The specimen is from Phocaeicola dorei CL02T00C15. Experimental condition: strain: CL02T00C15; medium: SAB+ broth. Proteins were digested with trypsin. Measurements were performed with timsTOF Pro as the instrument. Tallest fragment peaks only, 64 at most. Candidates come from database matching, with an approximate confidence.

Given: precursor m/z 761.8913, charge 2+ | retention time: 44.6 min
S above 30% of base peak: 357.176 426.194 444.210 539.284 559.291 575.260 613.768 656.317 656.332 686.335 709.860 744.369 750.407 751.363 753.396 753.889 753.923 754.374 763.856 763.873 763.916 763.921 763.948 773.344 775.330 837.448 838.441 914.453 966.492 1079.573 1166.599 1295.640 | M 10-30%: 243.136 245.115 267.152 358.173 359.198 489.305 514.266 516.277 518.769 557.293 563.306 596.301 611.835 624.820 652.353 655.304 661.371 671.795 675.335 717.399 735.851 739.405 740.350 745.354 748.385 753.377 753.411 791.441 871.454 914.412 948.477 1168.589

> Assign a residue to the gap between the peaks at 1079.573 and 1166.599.
Spacing 87.026 -> serine (S), residue mass 87.032.

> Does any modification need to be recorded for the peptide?
None.

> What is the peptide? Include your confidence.
#1 NIESIESNFTQIK (secure, 99%)

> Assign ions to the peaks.
966.492 (y8); 357.176 (b3); 837.448 (y7); 444.210 (b4); 539.284 (b5-H2O); 426.194 (b4-H2O); 1166.599 (y10); 1079.573 (y9); 750.407 (y6); 1295.640 (y11); 686.335 (b6); 489.305 (y4); 753.377 (precursor-NH3 2+); 557.293 (b5); 948.477 (y8-H2O)

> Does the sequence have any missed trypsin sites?
There are none.

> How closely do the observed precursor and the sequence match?
The mass error is +0.4 ppm, as the calculated m/z is 761.8910.

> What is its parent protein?
Outer membrane lipoprotein carrier protein LolA (GKD17_21815, A0A858XSI4), residues 42 to 54 (other genes whose proteins hold it: 6).